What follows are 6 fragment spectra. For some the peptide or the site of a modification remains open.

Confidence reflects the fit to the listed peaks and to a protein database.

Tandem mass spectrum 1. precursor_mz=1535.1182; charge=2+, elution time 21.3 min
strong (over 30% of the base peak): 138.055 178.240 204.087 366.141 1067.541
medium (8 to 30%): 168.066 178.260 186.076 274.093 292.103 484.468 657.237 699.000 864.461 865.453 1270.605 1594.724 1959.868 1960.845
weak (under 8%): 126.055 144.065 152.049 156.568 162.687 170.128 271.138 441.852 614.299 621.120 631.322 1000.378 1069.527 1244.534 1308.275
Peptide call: GVNFN[+2204.7724]VSK - strong, 90%
PTMs: an N-glycan of composition HexNAc4Hex5NeuAc2 on N5 | Error: -0.2 ppm | Backbone bonds with an ion: 2 of 7 | From protein: Plasma kallikrein (KLKB1, P03952) | Location: 123-130 | Neutral mass: 3068.222 Da | Stretches of unproven order: G1-N3, F4-V6, S7-K8
Fragment ions: ox HexHexNAc (366.14), ox HexNAc (204.09), ox HexNAc fragment (138.06), Y1 (1067.54), ox HexNAc-2H2O (168.07), ox HexHexNAcNeuAc (657.24), ox NeuAc-H2O (274.09), Y0 (864.46), ox HexNAc-H2O (186.08), ox NeuAc (292.10), Y4 (1594.72), Y2 (1270.61), b6-17 (614.30), b6 (631.32), ox HexNAc fragment (144.07), b3 (271.14)

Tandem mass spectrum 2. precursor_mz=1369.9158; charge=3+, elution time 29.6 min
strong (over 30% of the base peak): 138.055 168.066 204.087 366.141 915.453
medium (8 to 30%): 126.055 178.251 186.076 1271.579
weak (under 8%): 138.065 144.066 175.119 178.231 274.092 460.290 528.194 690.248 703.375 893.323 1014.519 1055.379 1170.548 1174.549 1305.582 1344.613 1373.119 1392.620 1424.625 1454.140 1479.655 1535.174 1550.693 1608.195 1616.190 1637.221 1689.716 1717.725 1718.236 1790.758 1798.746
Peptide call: GLTFQQNASSMC[+57.0215]VPDQDTAIR with an N-glycan of about 1769 Da, composition not settled - strong, 90%
Neutral mass: 4106.726 Da
Fragment ions: ox HexNAc fragment (138.06), ox HexHexNAc (366.14), ox HexNAc (204.09), ox HexNAc-2H2O (168.07), y8 (915.45), ox HexNAc-H2O (186.08), Y1^2 (1271.58), y6 (703.38), ox HexNAc fragment (144.07), Y4^2 (1535.17), ox Hex2HexNAc (528.19), y10 (1174.55), y13 (1479.66), Y5^2 (1616.19), y4 (460.29), y12 (1392.62), y9 (1014.52), Y3^2 (1454.14), y11 (1305.58), Y2^2 (1373.12), y14 (1550.69), b13 (1424.63), Y1+Fuc^2 (1344.61), y1 (175.12)

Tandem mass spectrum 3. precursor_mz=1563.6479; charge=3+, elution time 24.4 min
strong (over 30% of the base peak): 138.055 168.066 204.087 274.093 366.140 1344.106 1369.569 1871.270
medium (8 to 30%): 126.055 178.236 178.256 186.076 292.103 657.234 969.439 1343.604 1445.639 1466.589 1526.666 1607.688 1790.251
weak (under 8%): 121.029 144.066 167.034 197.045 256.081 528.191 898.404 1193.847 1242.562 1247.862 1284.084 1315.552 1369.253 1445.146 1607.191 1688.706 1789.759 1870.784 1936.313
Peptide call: unknown
Neutral mass: 4687.922 Da

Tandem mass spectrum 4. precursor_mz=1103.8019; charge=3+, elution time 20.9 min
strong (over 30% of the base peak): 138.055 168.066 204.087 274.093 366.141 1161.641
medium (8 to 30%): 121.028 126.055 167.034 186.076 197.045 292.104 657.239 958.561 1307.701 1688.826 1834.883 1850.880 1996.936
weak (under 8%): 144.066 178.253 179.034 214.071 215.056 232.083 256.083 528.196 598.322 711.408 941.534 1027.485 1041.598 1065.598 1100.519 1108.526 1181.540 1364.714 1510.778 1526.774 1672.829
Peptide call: TPLTAN[+2350.8304]ITK - strong, 90%
PTMs: an N-glycan of composition HexNAc4Hex5Fuc1NeuAc2 on N6 | Error: +1.2 ppm | Backbone bonds with an ion: 2 of 8 | Neutral mass: 3308.384 Da | Stretches of unproven order: T1-N6, T8-K9
Fragment ions: ox HexNAc (204.09), ox HexNAc fragment (138.06), ox HexHexNAc (366.14), ox NeuAc-H2O (274.09), ox HexNAc-2H2O (168.07), Y1 (1161.64), ox HexHexNAcNeuAc (657.24), ox HexNAc-H2O (186.08), ox NeuAc (292.10), Y0 (958.56), Y1+Fuc (1307.70), Y4 (1688.83), Y5 (1850.88), Y2 (1364.71), b7 (711.41), ox HexNAc fragment (144.07), Y3 (1526.77), ox Hex2HexNAc (528.20), Y2+Fuc (1510.78), b6 (598.32)

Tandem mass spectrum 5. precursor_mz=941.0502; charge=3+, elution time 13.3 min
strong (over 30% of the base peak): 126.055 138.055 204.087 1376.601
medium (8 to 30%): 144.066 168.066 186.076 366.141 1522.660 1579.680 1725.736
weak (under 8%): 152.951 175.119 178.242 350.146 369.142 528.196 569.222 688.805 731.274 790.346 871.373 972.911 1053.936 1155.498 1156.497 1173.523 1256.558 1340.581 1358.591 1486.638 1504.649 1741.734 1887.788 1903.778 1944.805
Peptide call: not identified
Neutral mass: 2820.129 Da

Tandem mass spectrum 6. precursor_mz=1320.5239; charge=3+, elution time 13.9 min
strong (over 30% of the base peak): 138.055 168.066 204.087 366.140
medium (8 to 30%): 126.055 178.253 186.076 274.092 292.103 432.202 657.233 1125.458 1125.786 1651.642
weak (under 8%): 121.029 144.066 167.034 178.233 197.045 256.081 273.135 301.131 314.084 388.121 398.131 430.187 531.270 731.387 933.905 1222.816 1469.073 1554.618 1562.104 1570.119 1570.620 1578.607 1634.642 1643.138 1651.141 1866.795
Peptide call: no peptide assigned
Neutral mass: 3958.550 Da

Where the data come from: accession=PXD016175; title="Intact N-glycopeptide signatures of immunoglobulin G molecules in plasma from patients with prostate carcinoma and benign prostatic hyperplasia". This sample is of Homo sapiens origin. Proteins were subjected to digestion with trypsin. Instrument = Orbitrap Fusion Lumos; fragmentation = HCD.